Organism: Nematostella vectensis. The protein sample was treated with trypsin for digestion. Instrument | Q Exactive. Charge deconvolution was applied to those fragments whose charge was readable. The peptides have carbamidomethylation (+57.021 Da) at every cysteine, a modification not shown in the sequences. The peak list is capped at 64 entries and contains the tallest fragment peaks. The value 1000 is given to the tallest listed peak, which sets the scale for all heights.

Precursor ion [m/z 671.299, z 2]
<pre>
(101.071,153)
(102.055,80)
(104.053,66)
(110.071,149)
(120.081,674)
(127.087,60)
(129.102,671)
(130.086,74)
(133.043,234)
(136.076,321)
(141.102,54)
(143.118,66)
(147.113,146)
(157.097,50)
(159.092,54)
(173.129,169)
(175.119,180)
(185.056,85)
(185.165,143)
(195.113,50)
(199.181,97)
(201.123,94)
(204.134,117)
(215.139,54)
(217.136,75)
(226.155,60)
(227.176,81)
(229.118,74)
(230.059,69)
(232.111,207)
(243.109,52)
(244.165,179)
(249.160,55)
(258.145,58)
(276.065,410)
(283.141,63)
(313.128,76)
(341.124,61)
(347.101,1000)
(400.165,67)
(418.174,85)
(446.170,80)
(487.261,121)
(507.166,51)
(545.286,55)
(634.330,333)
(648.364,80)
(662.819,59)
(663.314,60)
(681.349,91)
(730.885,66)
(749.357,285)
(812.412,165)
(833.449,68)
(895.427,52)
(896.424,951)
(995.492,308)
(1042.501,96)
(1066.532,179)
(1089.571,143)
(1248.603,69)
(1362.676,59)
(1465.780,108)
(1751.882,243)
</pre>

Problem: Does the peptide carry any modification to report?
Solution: No, none to report.

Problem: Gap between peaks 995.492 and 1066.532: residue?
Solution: The gap is 71.040, which matches alanine (A), residue mass 71.037.

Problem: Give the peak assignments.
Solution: 120.081 [immonium F] | 133.043 [a(1)] | 175.119 [y(1)] | 276.065 [b(2)] | 347.101 [b(3)] | 418.174 [a(4)] | 446.170 [b(4)] | 487.261 [y(5)] | 634.330 [y(6)] | 749.357 [y(7)] | 896.424 [y(8)] | 995.492 [y(9)] | 1066.532 [y(10)]

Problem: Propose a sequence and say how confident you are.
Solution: {"CDAVFDFGTGPR": "99%"}